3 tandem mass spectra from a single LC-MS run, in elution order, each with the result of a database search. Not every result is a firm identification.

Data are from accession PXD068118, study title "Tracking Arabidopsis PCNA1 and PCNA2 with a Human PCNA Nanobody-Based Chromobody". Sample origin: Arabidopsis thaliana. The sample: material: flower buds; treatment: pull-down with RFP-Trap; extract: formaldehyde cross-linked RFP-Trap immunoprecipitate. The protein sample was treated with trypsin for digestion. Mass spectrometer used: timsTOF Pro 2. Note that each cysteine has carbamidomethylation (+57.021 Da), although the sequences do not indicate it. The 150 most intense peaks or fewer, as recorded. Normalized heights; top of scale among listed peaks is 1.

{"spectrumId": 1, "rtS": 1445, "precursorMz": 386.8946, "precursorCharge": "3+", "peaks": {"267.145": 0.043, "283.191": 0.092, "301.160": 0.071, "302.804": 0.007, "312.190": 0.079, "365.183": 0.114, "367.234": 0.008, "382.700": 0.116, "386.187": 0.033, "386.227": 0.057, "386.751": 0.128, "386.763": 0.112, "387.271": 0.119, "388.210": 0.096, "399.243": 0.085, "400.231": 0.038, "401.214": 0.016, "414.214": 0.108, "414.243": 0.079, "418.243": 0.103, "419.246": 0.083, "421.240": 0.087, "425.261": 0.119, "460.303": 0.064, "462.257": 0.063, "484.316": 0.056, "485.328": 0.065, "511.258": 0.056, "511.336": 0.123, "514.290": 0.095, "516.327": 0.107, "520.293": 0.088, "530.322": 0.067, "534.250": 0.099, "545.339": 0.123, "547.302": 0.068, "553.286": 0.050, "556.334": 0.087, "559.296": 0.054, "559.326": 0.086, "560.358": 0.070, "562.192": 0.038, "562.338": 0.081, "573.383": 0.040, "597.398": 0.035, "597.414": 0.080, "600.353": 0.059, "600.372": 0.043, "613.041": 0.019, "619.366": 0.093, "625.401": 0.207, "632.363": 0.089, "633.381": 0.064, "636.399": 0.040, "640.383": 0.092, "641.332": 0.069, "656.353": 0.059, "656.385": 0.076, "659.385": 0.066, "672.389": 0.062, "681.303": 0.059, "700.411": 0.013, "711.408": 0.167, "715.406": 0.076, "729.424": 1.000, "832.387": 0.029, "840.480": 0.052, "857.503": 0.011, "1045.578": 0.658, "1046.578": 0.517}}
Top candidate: LGMKPITGVSR
Confidence in the match: 70%
Peaks accounted for: 729.424 y7, 1045.578 y10, 1046.578 y10 isotope, 711.408 y7-H2O, 414.214 int(GMKP), 418.243 y4, 514.290 y10-H2O++, 640.383 b6, 312.190 int(PIT), 400.231 y4-H2O, 401.214 y4-NH3

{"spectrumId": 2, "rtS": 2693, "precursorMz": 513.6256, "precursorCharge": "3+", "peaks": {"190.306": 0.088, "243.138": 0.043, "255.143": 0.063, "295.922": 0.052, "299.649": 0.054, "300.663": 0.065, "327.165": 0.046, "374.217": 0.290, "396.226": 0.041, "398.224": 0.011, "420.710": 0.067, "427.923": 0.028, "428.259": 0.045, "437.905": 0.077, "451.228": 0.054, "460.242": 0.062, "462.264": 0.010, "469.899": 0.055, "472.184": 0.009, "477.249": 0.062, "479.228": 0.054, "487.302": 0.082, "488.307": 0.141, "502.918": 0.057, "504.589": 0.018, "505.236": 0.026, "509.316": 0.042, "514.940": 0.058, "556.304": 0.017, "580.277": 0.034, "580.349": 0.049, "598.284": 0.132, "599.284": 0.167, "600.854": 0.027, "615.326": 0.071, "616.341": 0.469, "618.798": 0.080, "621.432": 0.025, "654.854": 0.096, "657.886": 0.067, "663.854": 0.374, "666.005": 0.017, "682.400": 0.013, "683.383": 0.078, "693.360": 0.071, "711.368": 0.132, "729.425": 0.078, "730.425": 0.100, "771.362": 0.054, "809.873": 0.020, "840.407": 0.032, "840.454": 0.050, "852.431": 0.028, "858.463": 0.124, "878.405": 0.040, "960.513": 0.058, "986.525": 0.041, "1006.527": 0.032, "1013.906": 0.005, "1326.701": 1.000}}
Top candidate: IVPGAAATEIELAQR
Confidence in the match: 99%
Peaks accounted for: 1326.701 y13, 616.341 y5, 663.854 y13++, 374.217 y3, 858.463 y7, 654.854 y13-H2O++, 487.302 y4, 729.425 y6, 615.326 y12++, 840.454 y7-H2O, 580.349 b7, 509.316 b6

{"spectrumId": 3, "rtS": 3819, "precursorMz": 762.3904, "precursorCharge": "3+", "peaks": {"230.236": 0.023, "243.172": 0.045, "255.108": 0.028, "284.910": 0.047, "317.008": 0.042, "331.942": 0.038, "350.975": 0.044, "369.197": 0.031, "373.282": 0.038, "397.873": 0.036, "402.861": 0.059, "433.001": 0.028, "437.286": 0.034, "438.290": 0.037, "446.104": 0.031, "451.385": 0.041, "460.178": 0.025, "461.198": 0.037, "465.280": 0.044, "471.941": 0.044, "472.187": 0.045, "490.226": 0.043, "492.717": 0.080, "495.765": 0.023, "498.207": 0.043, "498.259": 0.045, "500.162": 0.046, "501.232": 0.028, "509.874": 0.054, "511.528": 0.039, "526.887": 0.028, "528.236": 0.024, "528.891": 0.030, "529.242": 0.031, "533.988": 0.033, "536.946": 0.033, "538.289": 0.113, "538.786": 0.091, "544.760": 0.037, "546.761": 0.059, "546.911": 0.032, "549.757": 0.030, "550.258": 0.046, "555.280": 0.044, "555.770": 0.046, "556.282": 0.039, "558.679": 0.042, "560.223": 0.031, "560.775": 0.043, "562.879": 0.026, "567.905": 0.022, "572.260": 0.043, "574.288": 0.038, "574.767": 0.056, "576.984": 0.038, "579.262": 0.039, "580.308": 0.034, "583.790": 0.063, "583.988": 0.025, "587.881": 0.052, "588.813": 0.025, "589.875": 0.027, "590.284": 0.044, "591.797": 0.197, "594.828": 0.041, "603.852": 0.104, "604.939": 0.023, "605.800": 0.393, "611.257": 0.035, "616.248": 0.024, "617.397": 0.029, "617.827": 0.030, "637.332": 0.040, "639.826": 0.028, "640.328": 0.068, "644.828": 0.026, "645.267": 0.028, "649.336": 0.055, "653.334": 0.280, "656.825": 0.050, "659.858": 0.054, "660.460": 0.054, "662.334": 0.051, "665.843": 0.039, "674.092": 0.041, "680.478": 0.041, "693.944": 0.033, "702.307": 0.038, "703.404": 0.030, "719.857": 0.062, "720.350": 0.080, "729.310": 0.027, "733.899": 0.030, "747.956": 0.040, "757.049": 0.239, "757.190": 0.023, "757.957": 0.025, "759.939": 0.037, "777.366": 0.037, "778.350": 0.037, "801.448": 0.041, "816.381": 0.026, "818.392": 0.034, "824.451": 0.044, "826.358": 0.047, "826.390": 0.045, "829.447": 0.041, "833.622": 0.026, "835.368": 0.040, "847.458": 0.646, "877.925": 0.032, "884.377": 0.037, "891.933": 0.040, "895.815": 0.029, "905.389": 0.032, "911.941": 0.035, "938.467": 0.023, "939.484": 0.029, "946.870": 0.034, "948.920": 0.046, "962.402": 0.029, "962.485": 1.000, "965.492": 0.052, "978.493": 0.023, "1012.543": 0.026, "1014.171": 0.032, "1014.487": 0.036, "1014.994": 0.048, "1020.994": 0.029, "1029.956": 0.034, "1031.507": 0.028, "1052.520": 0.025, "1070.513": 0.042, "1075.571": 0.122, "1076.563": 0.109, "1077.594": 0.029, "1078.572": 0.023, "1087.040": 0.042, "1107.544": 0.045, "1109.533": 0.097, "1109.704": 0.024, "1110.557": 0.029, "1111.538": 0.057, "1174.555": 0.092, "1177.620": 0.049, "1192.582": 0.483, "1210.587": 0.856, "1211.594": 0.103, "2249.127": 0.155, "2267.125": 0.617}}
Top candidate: VEESSMPVLHTLDIRDCRK
Confidence in the match: 65%
Peaks accounted for: 962.485 y7, 1210.587 b11, 847.458 y6, 1192.582 b11-H2O, 605.800 b11++, 653.334 b12-H2O++, 1075.571 y8, 538.289 y8++, 1211.594 b11 isotope, 1109.533 b10, 538.786 y8++ isotope, 719.857 b13++, 662.334 b12++, 465.280 int(LHTL), 829.447 y6-H2O, 580.308 y9-NH3++, 645.267 b6-H2O, 588.813 y9++